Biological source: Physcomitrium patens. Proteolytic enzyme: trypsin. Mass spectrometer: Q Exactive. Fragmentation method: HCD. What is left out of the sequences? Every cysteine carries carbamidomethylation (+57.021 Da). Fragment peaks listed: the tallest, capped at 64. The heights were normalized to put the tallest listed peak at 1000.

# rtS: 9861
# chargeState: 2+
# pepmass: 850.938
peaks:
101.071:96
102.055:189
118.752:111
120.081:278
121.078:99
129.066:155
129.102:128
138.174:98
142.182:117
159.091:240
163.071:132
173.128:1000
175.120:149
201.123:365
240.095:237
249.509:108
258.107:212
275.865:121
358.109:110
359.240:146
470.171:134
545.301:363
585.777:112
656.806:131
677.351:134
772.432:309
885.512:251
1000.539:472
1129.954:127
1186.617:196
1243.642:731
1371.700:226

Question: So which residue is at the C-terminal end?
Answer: Arginine (R).

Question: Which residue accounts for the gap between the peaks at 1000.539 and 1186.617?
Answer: Here the gap is 186.078, a match for tryptophan (W) with its residue mass of 186.079.

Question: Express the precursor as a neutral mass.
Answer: With 1.00728 as the proton mass, (m/z − 1.00728) × 2 = 1699.861 Da.

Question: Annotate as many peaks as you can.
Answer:
Q immonium	101.071
E immonium	102.055
W immonium	159.091
a2	173.128
y1	175.120
b2	201.123
EQ-H2O internal	240.095
EQ internal	258.107
y3	359.240
y5	545.301
y12-H2O++	677.351
y7	772.432
y8	885.512
y9	1000.539
y10	1186.617
y11	1243.642
y12	1371.700

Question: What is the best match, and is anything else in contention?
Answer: SIEQGWDLNLGELAR
Conf.: almost certain, 99%

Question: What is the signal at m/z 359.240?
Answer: The ion at m/z 359.240 is y3, corresponding to the last 3 residues (LAR), charge 1+.

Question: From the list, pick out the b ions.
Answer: b2.

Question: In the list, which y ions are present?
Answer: y1, y3, y5, y7, y8, y9, y10, y11 and y12.